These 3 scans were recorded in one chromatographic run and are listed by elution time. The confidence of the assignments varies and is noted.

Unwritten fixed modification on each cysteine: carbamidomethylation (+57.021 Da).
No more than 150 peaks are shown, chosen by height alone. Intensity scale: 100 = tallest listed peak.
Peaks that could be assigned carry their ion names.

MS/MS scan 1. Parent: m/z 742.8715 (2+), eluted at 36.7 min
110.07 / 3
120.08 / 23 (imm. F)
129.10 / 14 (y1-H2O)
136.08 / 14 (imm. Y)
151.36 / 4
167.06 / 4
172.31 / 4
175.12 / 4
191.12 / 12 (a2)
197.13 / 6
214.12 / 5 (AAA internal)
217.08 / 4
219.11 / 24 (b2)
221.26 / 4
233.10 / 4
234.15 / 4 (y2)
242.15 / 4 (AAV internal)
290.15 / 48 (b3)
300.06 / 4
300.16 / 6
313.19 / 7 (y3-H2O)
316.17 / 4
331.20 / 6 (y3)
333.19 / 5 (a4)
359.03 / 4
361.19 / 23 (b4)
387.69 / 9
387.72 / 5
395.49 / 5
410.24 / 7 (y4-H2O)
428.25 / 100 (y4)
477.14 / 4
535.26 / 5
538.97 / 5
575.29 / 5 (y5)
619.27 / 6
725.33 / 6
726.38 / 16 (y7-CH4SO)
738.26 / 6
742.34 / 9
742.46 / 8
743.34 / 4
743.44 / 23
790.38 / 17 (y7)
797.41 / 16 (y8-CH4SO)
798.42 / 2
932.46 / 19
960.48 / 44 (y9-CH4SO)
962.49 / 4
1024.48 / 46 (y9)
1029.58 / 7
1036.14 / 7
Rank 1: FAAAVYASQM[Oxidation]PPSK selected as M+1
Probability correct: 0.99
Alternatives: none in contention
Elemental formula: C67H102N16O20S
Source protein: Beta-galactosidase (lacZ, A0A0B7GXG2)

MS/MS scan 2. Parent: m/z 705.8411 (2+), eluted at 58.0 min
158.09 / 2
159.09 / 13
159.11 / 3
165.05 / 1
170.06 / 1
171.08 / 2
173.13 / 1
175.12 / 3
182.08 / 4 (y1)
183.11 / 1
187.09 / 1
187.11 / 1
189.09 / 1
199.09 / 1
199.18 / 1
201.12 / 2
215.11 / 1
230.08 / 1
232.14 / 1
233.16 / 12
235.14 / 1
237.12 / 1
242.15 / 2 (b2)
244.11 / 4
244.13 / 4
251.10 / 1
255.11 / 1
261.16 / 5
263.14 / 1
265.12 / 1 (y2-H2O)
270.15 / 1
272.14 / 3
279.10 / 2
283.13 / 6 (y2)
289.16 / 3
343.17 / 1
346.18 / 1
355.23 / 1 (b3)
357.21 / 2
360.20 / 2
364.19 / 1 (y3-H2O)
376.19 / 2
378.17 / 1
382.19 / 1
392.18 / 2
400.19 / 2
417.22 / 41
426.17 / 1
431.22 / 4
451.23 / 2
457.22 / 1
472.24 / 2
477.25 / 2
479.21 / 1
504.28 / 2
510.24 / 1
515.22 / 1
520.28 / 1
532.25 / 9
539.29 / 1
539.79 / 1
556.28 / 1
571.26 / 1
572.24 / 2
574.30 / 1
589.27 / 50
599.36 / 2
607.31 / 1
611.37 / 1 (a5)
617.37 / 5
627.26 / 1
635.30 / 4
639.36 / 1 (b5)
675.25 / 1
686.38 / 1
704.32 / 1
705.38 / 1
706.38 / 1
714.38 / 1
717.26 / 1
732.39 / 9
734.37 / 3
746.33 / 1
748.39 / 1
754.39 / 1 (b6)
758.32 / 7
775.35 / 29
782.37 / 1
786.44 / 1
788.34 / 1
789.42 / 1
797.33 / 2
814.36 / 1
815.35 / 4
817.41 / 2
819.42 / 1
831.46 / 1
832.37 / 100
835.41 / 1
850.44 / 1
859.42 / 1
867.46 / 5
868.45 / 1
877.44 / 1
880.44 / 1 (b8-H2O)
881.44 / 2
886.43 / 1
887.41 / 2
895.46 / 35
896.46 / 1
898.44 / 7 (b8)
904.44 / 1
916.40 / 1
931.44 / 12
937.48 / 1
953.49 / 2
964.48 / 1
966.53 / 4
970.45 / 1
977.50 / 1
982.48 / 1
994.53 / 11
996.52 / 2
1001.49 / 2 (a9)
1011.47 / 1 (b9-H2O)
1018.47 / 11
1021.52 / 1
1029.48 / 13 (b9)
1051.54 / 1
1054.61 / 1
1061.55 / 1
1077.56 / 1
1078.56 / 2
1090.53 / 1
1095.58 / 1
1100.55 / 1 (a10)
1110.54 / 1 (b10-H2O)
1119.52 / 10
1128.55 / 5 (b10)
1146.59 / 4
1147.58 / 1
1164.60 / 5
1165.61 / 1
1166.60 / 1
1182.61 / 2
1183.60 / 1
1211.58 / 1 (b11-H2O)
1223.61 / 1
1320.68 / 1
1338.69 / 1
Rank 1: IQLFHDSGMVTY
Probability correct: 0.80
Alternatives: other, 0.20

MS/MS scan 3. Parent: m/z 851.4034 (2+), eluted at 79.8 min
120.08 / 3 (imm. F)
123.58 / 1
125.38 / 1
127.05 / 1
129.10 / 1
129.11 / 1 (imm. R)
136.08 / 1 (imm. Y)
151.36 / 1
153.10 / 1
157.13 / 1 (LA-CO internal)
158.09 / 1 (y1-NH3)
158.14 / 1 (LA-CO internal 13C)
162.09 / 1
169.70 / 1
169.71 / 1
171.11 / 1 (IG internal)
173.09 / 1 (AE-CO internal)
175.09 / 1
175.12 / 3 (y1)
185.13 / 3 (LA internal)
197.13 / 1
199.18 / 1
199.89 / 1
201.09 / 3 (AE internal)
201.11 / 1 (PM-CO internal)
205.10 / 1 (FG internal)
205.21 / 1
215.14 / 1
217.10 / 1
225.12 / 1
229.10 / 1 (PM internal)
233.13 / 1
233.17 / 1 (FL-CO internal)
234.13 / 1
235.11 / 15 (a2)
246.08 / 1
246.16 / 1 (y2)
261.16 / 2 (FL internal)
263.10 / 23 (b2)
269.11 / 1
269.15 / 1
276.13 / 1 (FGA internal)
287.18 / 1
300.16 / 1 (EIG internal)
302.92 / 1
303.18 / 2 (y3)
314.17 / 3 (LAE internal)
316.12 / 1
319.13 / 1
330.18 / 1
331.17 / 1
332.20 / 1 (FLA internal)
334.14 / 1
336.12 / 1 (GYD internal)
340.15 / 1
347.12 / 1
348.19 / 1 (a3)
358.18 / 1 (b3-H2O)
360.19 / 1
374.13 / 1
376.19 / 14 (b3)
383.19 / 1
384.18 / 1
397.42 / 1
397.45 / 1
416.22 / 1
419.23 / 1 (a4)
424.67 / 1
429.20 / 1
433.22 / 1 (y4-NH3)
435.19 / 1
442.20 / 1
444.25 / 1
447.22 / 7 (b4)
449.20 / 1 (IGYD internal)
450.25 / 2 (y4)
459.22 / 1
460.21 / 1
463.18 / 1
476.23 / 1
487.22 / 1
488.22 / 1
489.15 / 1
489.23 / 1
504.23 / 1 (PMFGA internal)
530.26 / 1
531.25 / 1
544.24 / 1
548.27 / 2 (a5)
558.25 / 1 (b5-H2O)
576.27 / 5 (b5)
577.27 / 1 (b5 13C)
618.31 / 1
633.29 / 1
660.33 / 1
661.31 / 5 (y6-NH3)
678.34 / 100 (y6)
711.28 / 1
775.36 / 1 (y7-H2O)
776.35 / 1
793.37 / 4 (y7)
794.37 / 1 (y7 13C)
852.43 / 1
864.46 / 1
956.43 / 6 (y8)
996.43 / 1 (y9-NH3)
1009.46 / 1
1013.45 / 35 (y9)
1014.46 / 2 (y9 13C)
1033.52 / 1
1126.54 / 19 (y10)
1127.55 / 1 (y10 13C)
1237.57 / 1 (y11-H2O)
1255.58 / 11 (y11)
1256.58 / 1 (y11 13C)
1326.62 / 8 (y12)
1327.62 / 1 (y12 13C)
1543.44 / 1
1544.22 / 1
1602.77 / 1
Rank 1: DFLAEIGYDPMFGAR
Probability correct: 0.99
Alternatives: none in contention
Elemental formula: C78H112N18O23S
Source protein: Chaperone protein ClpB (clpB, A0AAE6ITN5)

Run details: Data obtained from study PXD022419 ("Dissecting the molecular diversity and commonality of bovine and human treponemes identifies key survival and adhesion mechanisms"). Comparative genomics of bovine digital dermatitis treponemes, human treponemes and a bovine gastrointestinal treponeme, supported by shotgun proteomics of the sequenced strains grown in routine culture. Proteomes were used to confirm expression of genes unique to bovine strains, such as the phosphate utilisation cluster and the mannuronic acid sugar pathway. The sample: organism: Treponema phagedenis; material: cell pellet. The protease here was trypsin. Acquisition instrument: Q Exactive.